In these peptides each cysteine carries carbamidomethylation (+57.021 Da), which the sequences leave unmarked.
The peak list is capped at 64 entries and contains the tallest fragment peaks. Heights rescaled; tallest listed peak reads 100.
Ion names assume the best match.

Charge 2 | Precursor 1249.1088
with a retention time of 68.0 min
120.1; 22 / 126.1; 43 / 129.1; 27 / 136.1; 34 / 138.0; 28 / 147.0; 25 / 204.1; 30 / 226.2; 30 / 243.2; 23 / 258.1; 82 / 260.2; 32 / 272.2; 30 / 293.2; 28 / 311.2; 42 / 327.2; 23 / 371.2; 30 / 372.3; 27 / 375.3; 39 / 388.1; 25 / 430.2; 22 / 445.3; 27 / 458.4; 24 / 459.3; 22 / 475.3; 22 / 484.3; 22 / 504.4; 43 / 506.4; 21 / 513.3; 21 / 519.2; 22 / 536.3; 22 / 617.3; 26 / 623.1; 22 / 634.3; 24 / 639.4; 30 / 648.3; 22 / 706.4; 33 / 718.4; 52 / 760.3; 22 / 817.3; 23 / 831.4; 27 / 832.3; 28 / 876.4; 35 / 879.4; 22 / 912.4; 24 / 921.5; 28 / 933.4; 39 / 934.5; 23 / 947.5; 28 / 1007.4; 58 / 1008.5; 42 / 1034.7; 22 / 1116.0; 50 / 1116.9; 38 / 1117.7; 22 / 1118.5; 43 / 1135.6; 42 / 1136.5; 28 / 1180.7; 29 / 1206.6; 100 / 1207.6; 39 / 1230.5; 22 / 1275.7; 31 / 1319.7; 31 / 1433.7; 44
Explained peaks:
129.1  y1-H2O
136.1  imm(Y)
147.0  y1
243.2  y2-NH3
258.1  b3
260.2  y2
371.2  b4
375.3  y3
430.2  a5
458.4  b5
504.4  y4
617.3  y5
718.4  y6
760.3  a8
933.4  b9-H2O
947.5  y16-H2O^2
1007.4  y8
1008.5  y8 iso1
1118.5  y9-NH3
1135.6  y9
1136.5  y9 iso1
1206.6  y10
1207.6  y10 iso1
1319.7  y11
1433.7  y12
Top candidate: SGILSQSDYLNLAQCETLEDLK
Assignment confidence: 99%
Mods: only the fixed ones; Formula: C106H173N27O40S; Calculated monoisotopic mass: 2496.2054 Da; Precursor mass error: -0.9 ppm; Cleavages seen: 14 of 21; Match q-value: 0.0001; Protein: V-type proton ATPase subunit (A0A913WS58); Residues: 30-51; Observed mass: 2496.203 Da

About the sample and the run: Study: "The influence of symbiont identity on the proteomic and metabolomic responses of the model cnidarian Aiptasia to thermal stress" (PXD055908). Organism: Exaiptasia diaphana. Recorded for this sample: material: host tissue fraction (symbionts removed). Enzymatic digestion was performed using trypsin. These are HCD spectra acquired on Orbitrap Fusion Lumos. Low-resolution MS/MS; allow 0.5 m/z on fragment masses.